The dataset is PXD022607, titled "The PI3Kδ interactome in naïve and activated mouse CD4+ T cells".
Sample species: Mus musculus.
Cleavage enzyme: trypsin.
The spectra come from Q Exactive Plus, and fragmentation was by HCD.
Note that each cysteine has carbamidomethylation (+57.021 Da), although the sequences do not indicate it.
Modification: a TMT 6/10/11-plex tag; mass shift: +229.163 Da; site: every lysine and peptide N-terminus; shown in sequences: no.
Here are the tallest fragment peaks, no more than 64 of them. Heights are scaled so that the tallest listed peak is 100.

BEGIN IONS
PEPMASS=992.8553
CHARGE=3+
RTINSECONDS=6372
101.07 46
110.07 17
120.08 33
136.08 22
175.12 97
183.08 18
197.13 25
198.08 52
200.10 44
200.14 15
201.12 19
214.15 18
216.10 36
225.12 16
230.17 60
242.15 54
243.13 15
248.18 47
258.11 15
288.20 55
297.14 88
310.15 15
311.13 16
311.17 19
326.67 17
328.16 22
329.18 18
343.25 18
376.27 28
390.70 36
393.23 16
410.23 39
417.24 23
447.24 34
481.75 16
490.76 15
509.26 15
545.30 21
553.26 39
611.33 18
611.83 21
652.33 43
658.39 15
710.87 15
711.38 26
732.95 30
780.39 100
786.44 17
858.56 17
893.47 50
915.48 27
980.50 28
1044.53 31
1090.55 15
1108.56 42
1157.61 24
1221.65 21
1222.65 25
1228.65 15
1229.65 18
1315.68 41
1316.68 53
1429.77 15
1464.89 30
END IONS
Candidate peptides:
1. YCVQLSQIQAQISALEEQLQQ[+0.9840]IR, 95%
Modifications: deamidation on Q21 | Calculated monoisotopic mass: 2975.5589 Da | Mass error: -5.0 ppm | Bond coverage: 19 of 22 | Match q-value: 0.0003 | Source protein: Keratin, type I cytoskeletal 10 (KRT10, P13645) | Position in protein: 400-422 | Order not shown by the fragments: Q9-I12
Identified fragments:
* 780.39 = b4
* 175.12 = y1
* 230.17 = intact tag
* 288.20 = y2
* 1316.68 = y11 13C
* 893.47 = b5
* 101.07 = immonium Q
* 652.33 = b3
* 1108.56 = b7
* 1315.68 = y11
* 553.26 = b2
* 1044.53 = y8
* 980.50 = b6
* 915.48 = y7
* 1222.65 = b8 13C
* 1157.61 = y9
* 417.24 = y3
* 328.16 = internal QAQ
* 136.08 = immonium Y
* 545.30 = y4
* 1221.65 = b8
* 311.17 = internal QLS-H2O
* 1229.65 = y10 13C
* 329.18 = internal QLS
* 786.44 = y6
* 393.23 = b1
* 1228.65 = y10
* 658.39 = y5
* 1090.55 = b7-H2O